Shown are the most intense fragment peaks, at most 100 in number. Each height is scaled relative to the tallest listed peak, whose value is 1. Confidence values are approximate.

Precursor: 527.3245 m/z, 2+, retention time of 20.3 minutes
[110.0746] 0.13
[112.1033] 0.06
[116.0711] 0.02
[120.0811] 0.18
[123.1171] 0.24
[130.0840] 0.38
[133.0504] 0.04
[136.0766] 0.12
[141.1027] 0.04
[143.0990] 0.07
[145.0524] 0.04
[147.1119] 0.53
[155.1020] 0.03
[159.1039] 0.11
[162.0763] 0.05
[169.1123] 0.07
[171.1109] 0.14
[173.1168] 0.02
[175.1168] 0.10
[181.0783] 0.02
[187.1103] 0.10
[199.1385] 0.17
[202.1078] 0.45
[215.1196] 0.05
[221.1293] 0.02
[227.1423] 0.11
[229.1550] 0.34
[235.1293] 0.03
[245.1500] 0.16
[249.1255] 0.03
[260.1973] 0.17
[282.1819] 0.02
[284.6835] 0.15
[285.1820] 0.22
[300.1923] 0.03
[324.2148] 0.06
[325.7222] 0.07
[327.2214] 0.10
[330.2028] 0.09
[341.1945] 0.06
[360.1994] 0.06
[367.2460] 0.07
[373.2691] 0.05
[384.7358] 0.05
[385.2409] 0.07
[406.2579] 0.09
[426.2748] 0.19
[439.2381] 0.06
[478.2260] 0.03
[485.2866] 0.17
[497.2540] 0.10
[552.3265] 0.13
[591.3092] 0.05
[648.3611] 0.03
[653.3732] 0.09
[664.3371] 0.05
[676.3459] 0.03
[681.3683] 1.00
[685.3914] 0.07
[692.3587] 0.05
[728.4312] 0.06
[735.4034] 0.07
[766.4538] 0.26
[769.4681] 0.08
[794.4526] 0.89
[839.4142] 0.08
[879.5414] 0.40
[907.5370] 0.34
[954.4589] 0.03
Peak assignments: no ion series assigned
Peptide candidates: unidentified

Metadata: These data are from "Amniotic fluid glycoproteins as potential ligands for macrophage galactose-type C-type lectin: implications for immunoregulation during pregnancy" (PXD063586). The sample under study is from Homo sapiens. Experimental condition: material: amniotic fluid. Proteins were digested with trypsin. The peptides were measured on Orbitrap Exploris 480.